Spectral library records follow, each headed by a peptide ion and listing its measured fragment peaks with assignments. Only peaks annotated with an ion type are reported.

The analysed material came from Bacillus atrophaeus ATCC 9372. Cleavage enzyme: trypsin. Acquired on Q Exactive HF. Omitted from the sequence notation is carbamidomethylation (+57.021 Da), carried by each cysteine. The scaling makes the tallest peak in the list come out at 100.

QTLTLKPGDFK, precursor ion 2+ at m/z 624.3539
mz 563.282 intens 100 (y5+)
mz 129.102 intens 78 (y1-H2O+)
mz 294.179 intens 74 (y2+)
mz 615.348 intens 49 (prec-H2O++)
mz 147.112 intens 35 (y1+)
mz 691.378 intens 34 (y6+)
mz 409.208 intens 30 (y3+)
mz 905.510 intens 29 (y8+)
mz 212.103 intens 28 (b2-H2O+)
mz 1018.587 intens 25 (y9+)
mz 937.497 intens 22 (b9-NH3+)
mz 215.139 intens 20 (internal TL)
mz 804.454 intens 19 (y7+)
mz 120.081 intens 17 (imm F)
mz 427.220 intens 16 (b4-NH3+)
mz 545.275 intens 14 (y5-H2O+)
mz 130.086 intens 13 (y1-NH3+)
mz 230.113 intens 12 (b2+)
mz 101.071 intens 12 (a1+)
mz 325.186 intens 12 (b3-H2O+)
mz 667.413 intens 11 (b6-H2O+)
mz 426.234 intens 10 (b4-H2O+)
mz 187.144 intens 10 (internal TL-CO)
mz 398.202 intens 10 (internal KPGD)
mz 326.166 intens 9 (b3-NH3+)
mz 202.119 intens 8 (a2+)
Confidence: 0.99

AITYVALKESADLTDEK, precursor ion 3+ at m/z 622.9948
mz 157.133 intens 100 (a2+)
mz 129.102 intens 52 (y1-H2O+)
mz 136.076 intens 50 (imm Y)
mz 237.123 intens 43 (internal TY-CO)
mz 265.118 intens 42 (internal TY)
mz 841.926 intens 39 (y15++)
mz 1007.451 intens 38 (y9+)
mz 185.128 intens 37 (b2+)
mz 878.407 intens 27 (y8+)
mz 1135.545 intens 23 (y10+)
mz 605.315 intens 23 (y5+)
mz 709.864 intens 23 (y13++)
mz 276.155 intens 22 (y2+)
mz 660.335 intens 21 (y12++)
mz 791.402 intens 21 (y14++)
mz 435.225 intens 18 (internal TYVA)
mz 258.144 intens 16 (y2-H2O+)
mz 364.186 intens 15 (internal TYV)
mz 720.344 intens 14 (y6+)
mz 568.275 intens 14 (y10++)
mz 147.113 intens 13 (y1+)
mz 130.086 intens 13 (y1-NH3+)
mz 492.230 intens 13 (y4+)
mz 268.166 intens 11 (b3-H2O+)
mz 1248.629 intens 10 (y11+)
mz 860.401 intens 10 (y8-H2O+)
mz 286.175 intens 10 (b3+)
mz 989.434 intens 10 (y9-H2O+)
mz 391.183 intens 8 (y3+)
mz 215.139 intens 8 (internal IT)
mz 171.112 intens 7 (internal VA)
mz 334.176 intens 7 (internal YVA)
mz 242.185 intens 6 (internal LK)
mz 832.916 intens 5 (y15-H2O++)
mz 624.818 intens 5 (y11++)
mz 187.143 intens 5 (internal IT-CO)
mz 530.297 intens 5 (b5-H2O+)
mz 143.118 intens 5 (internal VA-CO)
mz 442.266 intens 4 (internal ALKE)
Confidence: 0.99